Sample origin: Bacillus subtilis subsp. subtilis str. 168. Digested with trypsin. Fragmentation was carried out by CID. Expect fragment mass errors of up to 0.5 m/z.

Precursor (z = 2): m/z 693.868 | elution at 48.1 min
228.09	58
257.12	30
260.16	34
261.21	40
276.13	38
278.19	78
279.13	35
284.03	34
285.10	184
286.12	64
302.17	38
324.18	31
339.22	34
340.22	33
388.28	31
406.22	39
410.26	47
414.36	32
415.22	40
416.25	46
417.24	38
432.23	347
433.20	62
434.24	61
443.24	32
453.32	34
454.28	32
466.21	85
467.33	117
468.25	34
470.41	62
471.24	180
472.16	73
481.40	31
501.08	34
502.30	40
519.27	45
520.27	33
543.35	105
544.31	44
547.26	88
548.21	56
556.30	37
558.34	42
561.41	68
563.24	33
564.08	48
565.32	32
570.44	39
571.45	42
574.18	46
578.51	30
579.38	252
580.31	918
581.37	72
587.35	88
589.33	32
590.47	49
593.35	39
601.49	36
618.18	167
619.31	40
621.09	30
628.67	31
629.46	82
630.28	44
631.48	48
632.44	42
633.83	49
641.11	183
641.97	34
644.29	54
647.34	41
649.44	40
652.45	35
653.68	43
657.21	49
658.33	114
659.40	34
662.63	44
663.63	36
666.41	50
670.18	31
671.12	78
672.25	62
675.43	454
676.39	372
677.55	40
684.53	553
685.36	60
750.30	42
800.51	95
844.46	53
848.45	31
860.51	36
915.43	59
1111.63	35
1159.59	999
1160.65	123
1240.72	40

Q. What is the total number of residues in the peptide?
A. The peptide is 12 residues long.

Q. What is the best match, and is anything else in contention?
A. VKPFDEQPGIEK
Probability correct: 0.99

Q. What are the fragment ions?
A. y2 at 276.13, b8^2 at 471.24, y5 at 543.35, y5+i at 544.31, y10^2 at 580.31, b5 at 587.35, precursor-H2O^2 at 684.53, y7 at 800.51, b7 at 844.46, y8 at 915.43, b10 at 1111.63, y10 at 1159.59, y10+i at 1160.65, b11 at 1240.72

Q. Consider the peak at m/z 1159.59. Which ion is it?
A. The peak at m/z 1159.59 belongs to y10, i.e. the last 10 residues (PFDEQPGIEK), charge 1+.

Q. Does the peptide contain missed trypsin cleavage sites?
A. None.

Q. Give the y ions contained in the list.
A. y2, y5, y7, y8 and y10.

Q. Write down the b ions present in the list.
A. b5, b7, b8, b10 and b11.